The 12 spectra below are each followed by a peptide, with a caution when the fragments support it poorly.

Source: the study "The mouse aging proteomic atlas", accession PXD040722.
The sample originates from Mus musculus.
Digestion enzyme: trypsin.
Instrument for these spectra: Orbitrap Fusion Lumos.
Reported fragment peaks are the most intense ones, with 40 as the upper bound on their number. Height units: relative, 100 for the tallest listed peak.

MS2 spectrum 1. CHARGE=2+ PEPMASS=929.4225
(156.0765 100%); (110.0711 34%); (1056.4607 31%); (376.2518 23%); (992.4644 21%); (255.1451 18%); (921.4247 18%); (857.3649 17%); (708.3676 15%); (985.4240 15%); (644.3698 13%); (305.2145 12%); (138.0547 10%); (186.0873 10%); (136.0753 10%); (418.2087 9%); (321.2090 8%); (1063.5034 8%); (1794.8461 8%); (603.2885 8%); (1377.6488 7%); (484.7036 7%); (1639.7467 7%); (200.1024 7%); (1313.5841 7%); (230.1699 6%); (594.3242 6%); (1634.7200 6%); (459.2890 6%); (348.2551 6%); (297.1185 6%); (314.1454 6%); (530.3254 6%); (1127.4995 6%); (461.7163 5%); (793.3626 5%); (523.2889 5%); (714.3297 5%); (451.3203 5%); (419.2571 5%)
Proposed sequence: [+304.2071]-AM[+15.9949]ANC[+45.9877]QAAQGQYVH (confidence 0.90)
Fragment annotation: 110.07 = Imm-H, 136.08 = Imm-Y, 156.08 = y1, 186.09 = internal AN, 200.10 = internal QA, 255.15 = y2, 305.21 = tag ion, 314.15 = internal QGQ, 348.26 = a1, 376.25 = b1, 418.21 = y3, 459.29 = b2-CH4SO, 523.29 = b2, 530.33 = b3-CH4SO, 594.32 = b3, 603.29 = y5, 644.37 = b4-CH4SO, 708.37 = b4, 793.36 = b5-CH4SO, 857.36 = b5, 921.42 = b6-CH4SO, 985.42 = b6, 992.46 = b7-CH4SO, 1056.46 = b7, 1063.50 = b8-CH4SO, 1127.50 = b8

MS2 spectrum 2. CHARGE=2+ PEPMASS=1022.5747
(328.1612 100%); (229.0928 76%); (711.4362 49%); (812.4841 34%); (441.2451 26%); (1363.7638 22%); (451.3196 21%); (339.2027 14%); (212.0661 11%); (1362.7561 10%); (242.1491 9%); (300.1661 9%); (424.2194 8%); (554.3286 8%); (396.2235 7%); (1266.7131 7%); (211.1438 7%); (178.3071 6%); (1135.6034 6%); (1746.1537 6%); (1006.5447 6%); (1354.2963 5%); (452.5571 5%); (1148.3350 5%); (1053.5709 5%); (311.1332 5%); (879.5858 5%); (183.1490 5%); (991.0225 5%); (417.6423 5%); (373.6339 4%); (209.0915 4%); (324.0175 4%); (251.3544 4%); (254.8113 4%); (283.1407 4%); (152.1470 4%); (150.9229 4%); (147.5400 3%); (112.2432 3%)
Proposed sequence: NNVILQPLQPDTPYK(tmtpro) (confidence 0.99)
Formula: C87[13C]7H151N21[15N]2O27
Fragment annotation: 183.15 = internal PL-CO, 211.14 = internal PL, 212.07 = b2-NH3, 229.09 = b2, 242.15 = internal LQ, 300.17 = a3, 311.13 = b3-NH3, 328.16 = b3, 339.20 = internal LQP, 424.22 = b4-NH3, 441.25 = b4, 451.32 = y1, 554.33 = b5, 711.44 = y3, 812.48 = y4, 1006.54 = y6-H2O, 1135.60 = y7-NH3, 1362.76 = y9

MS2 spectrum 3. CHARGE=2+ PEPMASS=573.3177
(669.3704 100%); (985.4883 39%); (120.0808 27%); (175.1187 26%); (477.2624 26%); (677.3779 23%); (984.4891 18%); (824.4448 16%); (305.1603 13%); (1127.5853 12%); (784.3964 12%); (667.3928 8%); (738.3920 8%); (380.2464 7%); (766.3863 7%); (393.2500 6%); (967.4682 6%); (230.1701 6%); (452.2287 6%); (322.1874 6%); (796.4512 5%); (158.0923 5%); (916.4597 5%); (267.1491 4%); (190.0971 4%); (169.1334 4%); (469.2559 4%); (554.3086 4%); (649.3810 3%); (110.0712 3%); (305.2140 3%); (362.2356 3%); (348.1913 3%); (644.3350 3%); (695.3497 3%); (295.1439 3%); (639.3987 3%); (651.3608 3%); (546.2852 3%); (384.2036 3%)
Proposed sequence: (tmtpro)-GN(deam)SLFFR (confidence 0.99)
Formula: C47[13C]7H81N11[15N]2O14
Fragment annotation: 120.08 = Imm-F, 158.09 = y1-NH3, 175.12 = y1, 267.15 = internal FF-CO, 295.14 = internal FF, 305.16 = y2-NH3, 305.21 = tag ion, 322.19 = y2, 348.19 = internal SLF, 362.24 = b1, 452.23 = y3-NH3, 469.26 = y3, 477.26 = b2, 546.29 = b3-H2O, 649.38 = a4, 651.36 = y5-H2O, 669.37 = y5, 677.38 = b4, 766.39 = y6-H2O, 784.40 = y6, 796.45 = a5, 824.44 = b5

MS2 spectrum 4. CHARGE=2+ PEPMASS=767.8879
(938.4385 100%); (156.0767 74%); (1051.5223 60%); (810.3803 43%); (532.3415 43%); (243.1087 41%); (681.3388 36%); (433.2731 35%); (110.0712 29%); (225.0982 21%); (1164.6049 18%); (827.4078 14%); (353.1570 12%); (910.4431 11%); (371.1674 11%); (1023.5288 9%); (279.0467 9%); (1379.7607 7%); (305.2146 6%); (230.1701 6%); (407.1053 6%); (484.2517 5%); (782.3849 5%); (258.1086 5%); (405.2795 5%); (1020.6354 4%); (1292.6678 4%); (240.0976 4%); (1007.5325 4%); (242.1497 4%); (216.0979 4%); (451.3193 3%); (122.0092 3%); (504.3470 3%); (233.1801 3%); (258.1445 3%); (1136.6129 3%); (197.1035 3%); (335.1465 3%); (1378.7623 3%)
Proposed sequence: [+304.2071]-QVC[+45.9877]EQLIQSH (confidence 0.90)
Fragment annotation: 110.07 = Imm-H, 156.08 = y1, 216.10 = internal QS, 225.10 = y2-H2O, 240.10 = internal EQ-H2O, 242.15 = internal QL, 243.11 = y2, 258.11 = internal EQ, 279.05 = internal C[+45.9877]E, 305.21 = tag ion, 353.16 = y3-H2O, 371.17 = y3, 405.28 = a1, 407.11 = internal C[+45.9877]EQ, 433.27 = b1, 484.25 = y4, 504.35 = a2, 532.34 = b2, 681.34 = b3, 782.38 = a4, 810.38 = b4, 910.44 = a5, 938.44 = b5, 1023.53 = a6, 1051.52 = b6, 1136.61 = a7, 1164.60 = b7, 1292.67 = b8

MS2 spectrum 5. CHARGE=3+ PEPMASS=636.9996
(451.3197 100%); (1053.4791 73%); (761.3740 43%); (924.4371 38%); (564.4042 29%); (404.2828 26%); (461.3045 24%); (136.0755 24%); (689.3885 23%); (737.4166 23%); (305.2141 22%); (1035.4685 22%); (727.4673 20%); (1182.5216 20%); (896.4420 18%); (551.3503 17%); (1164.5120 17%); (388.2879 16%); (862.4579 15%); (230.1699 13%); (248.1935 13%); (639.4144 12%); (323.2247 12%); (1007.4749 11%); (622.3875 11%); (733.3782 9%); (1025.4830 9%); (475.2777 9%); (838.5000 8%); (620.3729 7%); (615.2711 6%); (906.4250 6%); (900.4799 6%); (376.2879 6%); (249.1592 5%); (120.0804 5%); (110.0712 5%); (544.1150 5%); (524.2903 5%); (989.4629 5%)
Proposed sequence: (tmtpro)-VFADYEEYIK(tmtpro) plus an aluminium ion in place of three protons (+23.958 Da), site not determined (confidence 0.90)
Fragment annotation: 120.08 = Imm-F, 136.08 = Imm-Y, 305.21 = tag ion, 376.29 = a1, 404.28 = b1, 451.32 = y1, 551.35 = b2, 564.40 = y2, 622.39 = b3, 727.47 = y3, 733.38 = a4, 761.37 = b4, 838.50 = y4-H2O, 896.44 = a5, 906.43 = b5-H2O, 924.44 = b5, 1025.48 = a6, 1035.47 = b6-H2O, 1053.48 = b6, 1164.51 = b7-H2O, 1182.52 = b7

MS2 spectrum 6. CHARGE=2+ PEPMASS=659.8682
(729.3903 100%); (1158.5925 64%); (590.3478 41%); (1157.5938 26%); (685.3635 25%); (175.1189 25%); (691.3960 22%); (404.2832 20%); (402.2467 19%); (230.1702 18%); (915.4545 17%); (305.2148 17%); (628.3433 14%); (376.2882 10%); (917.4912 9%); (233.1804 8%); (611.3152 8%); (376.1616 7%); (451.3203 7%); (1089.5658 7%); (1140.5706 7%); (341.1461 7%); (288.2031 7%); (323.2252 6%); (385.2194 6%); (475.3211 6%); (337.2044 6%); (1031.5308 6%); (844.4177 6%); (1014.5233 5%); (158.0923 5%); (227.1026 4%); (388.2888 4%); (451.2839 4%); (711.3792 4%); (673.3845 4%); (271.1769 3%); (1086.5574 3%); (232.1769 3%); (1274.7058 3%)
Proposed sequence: (tmtpro)-VADTPENLR (confidence 0.99)
Formula: C50[13C]7H96N14[15N]2O19
Fragment annotation: 158.09 = y1-NH3, 175.12 = y1, 227.10 = internal PE, 271.18 = y2-NH3, 288.20 = y2, 305.21 = tag ion, 341.15 = internal PEN, 376.29 = a1, 385.22 = y3-NH3, 402.25 = y3, 404.28 = b1, 475.32 = b2, 590.35 = b3, 611.32 = y5-NH3, 628.34 = y5, 673.38 = b4-H2O, 691.40 = b4, 711.38 = y6-H2O, 729.39 = y6, 844.42 = y7, 915.45 = y8, 917.49 = b6, 1031.53 = b7

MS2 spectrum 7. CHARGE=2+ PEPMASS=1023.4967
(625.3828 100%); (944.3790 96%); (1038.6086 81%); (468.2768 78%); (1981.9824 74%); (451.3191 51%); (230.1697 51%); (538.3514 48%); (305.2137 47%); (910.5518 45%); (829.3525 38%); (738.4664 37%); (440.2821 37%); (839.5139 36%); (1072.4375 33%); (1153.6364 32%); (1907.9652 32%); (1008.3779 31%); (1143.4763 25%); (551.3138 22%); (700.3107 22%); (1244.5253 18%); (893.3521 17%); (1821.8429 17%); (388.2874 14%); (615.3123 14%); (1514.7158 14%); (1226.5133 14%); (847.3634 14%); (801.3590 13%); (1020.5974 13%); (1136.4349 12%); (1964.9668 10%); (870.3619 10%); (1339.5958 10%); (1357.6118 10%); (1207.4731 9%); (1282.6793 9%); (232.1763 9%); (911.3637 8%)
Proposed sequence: [+304.2071]-YM[+15.9949]C[+45.9877]EN[+0.9840]QATISSK[+304.2071] (confidence 0.90)
Fragment annotation: 305.21 = tag ion, 440.28 = a1, 451.32 = y1, 468.28 = b1, 538.35 = y2, 551.31 = b2-CH4SO, 615.31 = b2, 625.38 = y3, 700.31 = b3-CH4SO, 738.47 = y4, 829.35 = b4-CH4SO, 839.51 = y5, 893.35 = b4, 910.55 = y6, 944.38 = b5-CH4SO, 1008.38 = b5, 1020.60 = y7-H2O, 1038.61 = y7, 1072.44 = b6-CH4SO, 1136.43 = b6, 1143.48 = b7-CH4SO, 1153.64 = y8, 1207.47 = b7, 1244.53 = b8-CH4SO, 1282.68 = y9, 1357.61 = b9-CH4SO, 1514.72 = y11-CH4SO

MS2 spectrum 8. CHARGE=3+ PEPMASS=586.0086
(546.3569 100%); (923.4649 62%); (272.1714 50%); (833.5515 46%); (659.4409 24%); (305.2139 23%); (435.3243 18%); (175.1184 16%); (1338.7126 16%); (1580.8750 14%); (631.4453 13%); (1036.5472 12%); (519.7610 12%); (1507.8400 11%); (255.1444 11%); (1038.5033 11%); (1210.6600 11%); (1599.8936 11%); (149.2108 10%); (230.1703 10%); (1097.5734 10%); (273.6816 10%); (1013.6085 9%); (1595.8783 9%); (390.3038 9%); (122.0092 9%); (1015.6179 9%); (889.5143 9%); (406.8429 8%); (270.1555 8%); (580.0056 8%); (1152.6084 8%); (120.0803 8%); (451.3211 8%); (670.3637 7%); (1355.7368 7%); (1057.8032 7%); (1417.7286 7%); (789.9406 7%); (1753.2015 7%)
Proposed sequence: [+304.2071]-LQIC[+45.9877]DIK[+304.2071]P[+15.9949]R (confidence 0.25)
Fragment annotation: 175.12 = y1, 270.16 = y2-H2O, 305.21 = tag ion, 390.30 = a1, 546.36 = b2, 580.01 = precursor-H2O³⁺, 631.45 = a3, 659.44 = b3, 833.55 = y4, 923.46 = b5, 1036.55 = b6, 1097.57 = y6, 1210.66 = y7, 1338.71 = y8

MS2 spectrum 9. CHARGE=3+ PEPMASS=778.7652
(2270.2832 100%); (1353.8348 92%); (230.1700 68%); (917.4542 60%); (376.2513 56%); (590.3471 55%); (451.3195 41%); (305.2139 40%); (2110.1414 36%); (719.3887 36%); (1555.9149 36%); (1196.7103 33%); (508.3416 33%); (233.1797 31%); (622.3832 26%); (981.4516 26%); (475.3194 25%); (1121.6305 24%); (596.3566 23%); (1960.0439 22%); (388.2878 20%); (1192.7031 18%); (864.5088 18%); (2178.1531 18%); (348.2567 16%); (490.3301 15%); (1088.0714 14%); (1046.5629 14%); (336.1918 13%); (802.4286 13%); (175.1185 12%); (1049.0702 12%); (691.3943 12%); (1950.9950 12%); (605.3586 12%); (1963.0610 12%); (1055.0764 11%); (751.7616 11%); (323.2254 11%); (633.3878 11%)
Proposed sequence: (tmtpro)-AVDEM(ox)N(deam)GK(tmtpro)ELNGK(tmtpro) (confidence 0.90)
Formula: C81[13C]21H171N19[15N]6O33S
Fragment annotation: 305.21 = tag ion, 348.26 = a1, 376.25 = b1, 451.32 = y1, 475.32 = b2, 490.33 = y2-H2O, 508.34 = y2, 590.35 = b3, 605.36 = y3-NH3, 622.38 = y3, 691.39 = a4, 719.39 = b4, 802.43 = b5-CH4SO, 864.51 = y5, 917.45 = b6-CH4SO, 981.45 = b6, 1353.83 = y7

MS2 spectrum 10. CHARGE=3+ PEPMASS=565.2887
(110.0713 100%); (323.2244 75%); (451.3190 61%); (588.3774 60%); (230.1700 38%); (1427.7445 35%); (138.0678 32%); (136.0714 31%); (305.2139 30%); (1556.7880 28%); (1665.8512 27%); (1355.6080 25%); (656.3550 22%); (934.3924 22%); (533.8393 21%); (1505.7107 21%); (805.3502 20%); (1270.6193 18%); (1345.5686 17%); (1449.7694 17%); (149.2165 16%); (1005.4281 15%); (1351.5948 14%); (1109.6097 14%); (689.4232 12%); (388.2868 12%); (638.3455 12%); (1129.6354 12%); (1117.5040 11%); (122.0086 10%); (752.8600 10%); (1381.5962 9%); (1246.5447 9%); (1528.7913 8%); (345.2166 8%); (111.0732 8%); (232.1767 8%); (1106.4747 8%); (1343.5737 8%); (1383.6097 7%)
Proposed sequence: [+304.2071]-SYTC[+45.9877]EATHK[+304.2071] (confidence 0.85)
Fragment annotation: 110.07 = Imm-H, 111.07 = Imm-H 13C, 305.21 = tag ion, 345.22 = y3²⁺, 451.32 = y1, 588.38 = y2, 638.35 = b3-H2O, 656.36 = b3, 689.42 = y3, 805.35 = b4, 934.39 = b5, 1005.43 = b6, 1106.47 = b7

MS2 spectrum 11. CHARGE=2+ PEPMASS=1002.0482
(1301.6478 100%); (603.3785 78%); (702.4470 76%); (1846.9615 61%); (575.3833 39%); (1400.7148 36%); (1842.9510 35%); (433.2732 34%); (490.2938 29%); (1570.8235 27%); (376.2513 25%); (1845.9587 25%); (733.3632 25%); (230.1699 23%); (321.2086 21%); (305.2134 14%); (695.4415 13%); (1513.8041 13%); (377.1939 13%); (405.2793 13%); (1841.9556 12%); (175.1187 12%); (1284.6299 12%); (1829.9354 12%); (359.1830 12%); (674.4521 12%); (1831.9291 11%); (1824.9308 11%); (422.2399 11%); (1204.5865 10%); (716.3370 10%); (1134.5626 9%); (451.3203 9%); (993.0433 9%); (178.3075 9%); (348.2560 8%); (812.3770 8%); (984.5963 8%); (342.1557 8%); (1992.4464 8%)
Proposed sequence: (tmtpro)-QGIVPAGLTENELW(ox)R (confidence 0.90)
Formula: C83[13C]7H144N22[15N]2O27
Fragment annotation: 175.12 = y1, 305.21 = tag ion, 359.18 = y2-H2O, 377.19 = y2, 405.28 = a1, 433.27 = b1, 490.29 = b2, 575.38 = a3, 603.38 = b3, 674.45 = a4, 702.45 = b4, 716.34 = y5-NH3, 733.36 = y5, 993.04 = precursor-H2O²⁺, 1204.59 = y10, 1284.63 = y11-NH3, 1301.65 = y11, 1400.71 = y12, 1570.82 = y14

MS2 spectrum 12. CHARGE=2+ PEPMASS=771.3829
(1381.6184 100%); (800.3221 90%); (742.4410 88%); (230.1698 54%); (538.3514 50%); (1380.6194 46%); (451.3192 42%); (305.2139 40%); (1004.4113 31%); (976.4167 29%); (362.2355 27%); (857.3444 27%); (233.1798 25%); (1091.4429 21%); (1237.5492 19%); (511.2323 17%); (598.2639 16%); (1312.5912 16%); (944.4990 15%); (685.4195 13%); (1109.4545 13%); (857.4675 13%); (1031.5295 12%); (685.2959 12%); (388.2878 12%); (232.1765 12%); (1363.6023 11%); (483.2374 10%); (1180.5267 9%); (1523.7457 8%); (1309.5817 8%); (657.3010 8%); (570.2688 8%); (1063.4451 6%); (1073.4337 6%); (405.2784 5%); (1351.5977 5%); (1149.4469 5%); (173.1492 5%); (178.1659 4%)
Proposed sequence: [+304.2071]-GC[+45.9877]SSN[+0.9840]GFSK[+304.2071] (confidence 0.90)
Fragment annotation: 305.21 = tag ion, 362.24 = b1, 451.32 = y1, 483.24 = a2, 511.23 = b2, 538.35 = y2, 570.27 = a3, 598.26 = b3, 657.30 = a4, 685.30 = b4, 685.42 = y3, 742.44 = y4, 800.32 = b5, 857.34 = b6, 857.47 = y5, 944.50 = y6, 976.42 = a7, 1004.41 = b7, 1031.53 = y7, 1063.45 = a8, 1073.43 = b8-H2O, 1091.44 = b8, 1180.53 = y8